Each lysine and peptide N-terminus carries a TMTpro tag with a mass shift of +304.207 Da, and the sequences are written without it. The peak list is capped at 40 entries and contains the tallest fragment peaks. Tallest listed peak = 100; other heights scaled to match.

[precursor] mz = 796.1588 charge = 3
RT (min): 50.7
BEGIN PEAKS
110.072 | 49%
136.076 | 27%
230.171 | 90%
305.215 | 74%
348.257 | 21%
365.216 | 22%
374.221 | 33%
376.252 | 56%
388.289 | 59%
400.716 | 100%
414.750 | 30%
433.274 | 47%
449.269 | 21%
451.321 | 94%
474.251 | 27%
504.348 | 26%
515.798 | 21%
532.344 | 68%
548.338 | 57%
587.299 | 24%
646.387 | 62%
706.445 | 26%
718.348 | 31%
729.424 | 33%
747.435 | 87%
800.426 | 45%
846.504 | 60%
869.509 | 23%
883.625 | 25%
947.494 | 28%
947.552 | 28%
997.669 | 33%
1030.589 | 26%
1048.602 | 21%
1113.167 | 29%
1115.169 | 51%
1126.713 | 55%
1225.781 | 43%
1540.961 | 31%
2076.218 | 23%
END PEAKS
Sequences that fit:
- AGVNTVTTLVENKK	99%
PTMs: only the fixed ones | Chemical formula: C87[13C]21H187N21[15N]6O31 | Calculated monoisotopic mass: 2385.4413 Da | Share of listed intensity explained: 52% | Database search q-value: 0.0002
Explained peaks: y1 at 451.321, y2 at 883.625, y3 at 997.669, y4 at 1126.713, y5 at 1225.781, y8 at 1540.961, b1 at 376.252, b2 at 433.274, b3 at 532.344, b4 at 646.387, b5 at 747.435, b6 at 846.504, b7 at 947.552, b8 at 1048.602, b5-H2O at 729.424, b8-H2O at 1030.589, a1 at 348.257, a3 at 504.348, whole tag at 305.215

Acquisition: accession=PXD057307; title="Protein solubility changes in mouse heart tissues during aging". The sample is from Mus musculus. Recorded for this sample: material: heart tissue; fraction: 31. Protein digestion was performed with trypsin. Fragmentation: HCD; instrument: Q Exactive HF.